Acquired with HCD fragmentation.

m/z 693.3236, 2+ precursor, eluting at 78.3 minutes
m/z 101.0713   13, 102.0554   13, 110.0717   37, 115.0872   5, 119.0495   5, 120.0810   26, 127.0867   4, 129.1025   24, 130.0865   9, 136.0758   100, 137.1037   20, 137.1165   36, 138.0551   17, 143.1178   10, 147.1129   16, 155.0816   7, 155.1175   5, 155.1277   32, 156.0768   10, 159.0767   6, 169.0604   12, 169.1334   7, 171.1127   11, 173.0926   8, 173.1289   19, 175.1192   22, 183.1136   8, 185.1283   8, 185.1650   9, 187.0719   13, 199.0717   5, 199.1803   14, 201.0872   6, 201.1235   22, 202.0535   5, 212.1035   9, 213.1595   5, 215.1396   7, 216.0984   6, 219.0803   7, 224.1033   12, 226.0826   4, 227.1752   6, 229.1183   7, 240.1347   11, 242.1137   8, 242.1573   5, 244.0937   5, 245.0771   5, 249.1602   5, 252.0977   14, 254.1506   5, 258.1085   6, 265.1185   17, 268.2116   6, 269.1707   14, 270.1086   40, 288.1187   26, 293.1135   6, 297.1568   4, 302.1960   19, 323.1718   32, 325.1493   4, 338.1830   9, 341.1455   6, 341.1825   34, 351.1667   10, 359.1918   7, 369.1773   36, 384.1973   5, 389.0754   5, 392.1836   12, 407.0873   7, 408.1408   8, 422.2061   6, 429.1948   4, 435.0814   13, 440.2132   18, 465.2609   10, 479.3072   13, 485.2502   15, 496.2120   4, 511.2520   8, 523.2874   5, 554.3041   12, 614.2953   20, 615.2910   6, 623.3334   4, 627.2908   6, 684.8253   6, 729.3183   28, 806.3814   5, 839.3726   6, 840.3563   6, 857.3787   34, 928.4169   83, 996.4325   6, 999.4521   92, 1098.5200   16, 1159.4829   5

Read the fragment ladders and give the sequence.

The precursor at m/z 693.3236 with charge 2+ has a neutral mass of 1384.633 Da.

From a start of water plus a proton (19.018), the y ions read from the C-terminal end:
y1 175.1192: +156.1014 = R
y2 338.1830: +163.0638 = Y
y3 485.2502: +147.0672 = F
y4 614.2953: +129.0451 = E
y5 729.3183: +115.0230 = D
y6 857.3787: +128.0604 = Q
y7 928.4169: +71.0382 = A
y8 999.4521: +71.0352 = A
y9 1098.5200: +99.0679 = V
Intact peptide (MH+) less the final y ion: 287.12 = a gap that may be T + W (this step gives no order)

b series, N-terminal end first, starting from the mass of a proton (1.007):
b? 187.0719: +186.0646 = a gap that may be W, or A + D, or E + G (this step gives no order)
b? 288.1187: +101.0468 = T

So far the sequence reads [186.0646]TVAAQDEFYR, with masses in place of the unread parts.

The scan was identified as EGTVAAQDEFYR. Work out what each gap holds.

The gap of 186.0646 is EG, calculated 186.064.
The peptide's calculated mass is 1384.626 Da.

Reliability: 0.99
Fragment assignments: 175.1192 y1, 338.1830 y2, 485.2502 y3, 614.2953 y4, 729.3183 y5, 857.3787 y6, 429.1948 y6++, 928.4169 y7, 999.4521 y8, 1098.5200 y9, 187.0719 b2, 288.1187 b3, 839.3726 y6-H2O, 840.3563 y6-NH3, 169.0604 b2-H2O, 270.1086 b3-H2O, 369.1773 b4-H2O, 440.2132 b5-H2O, 511.2520 b6-H2O, 102.0554 a1, 159.0767 a2, 143.1178 int VA-CO, 171.1127 int VA, 173.1289 int TV-CO, 183.1136 int TV-H2O, 201.1235 int TV, 216.0984 int QD-CO, 244.0937 int QD, 245.0771 int DE, 101.0713 immonium Q, 120.0810 immonium F, 136.0758 immonium Y